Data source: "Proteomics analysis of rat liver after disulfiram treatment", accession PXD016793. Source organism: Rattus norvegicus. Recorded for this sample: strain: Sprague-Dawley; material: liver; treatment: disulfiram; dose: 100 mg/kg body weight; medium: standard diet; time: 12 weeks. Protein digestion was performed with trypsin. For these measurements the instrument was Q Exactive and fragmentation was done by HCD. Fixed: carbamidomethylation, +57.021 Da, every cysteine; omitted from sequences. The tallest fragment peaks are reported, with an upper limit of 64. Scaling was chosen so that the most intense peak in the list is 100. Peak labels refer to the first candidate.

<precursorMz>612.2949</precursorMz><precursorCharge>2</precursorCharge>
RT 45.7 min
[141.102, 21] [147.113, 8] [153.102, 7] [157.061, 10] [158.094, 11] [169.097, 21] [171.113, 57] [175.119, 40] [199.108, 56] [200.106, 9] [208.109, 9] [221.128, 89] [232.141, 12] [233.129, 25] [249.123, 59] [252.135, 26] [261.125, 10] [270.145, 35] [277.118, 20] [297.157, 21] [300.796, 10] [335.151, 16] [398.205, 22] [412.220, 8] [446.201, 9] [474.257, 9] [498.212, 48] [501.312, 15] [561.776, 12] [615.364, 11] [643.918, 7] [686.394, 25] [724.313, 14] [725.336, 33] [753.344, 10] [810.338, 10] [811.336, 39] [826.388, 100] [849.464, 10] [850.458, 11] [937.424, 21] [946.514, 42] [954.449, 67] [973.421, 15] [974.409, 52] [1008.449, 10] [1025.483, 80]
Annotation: 175.119 [y1]; 335.151 [y2]; 498.212 [y3]; 725.336 [y5]; 826.388 [y6]; 954.449 [y7]; 1025.483 [y8]; 561.776 [y9++]; 199.108 [b2]; 270.145 [b3]; 398.205 [b4]; 158.094 [y1-NH3]; 937.424 [y7-NH3]; 1008.449 [y8-NH3]; 252.135 [b3-H2O]; 171.113 [a2]; 141.102 [int(PA-CO)]; 169.097 [int(PA)]; 297.157 [int(PAQ)]
Top candidate: TPAQTNIYCR
Certainty: 99%
Mass error: -1.0 ppm | Intensity explained: 56% | Bonds covered: 8 of 9 | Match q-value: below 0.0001 | Order taken from the database: N6-I7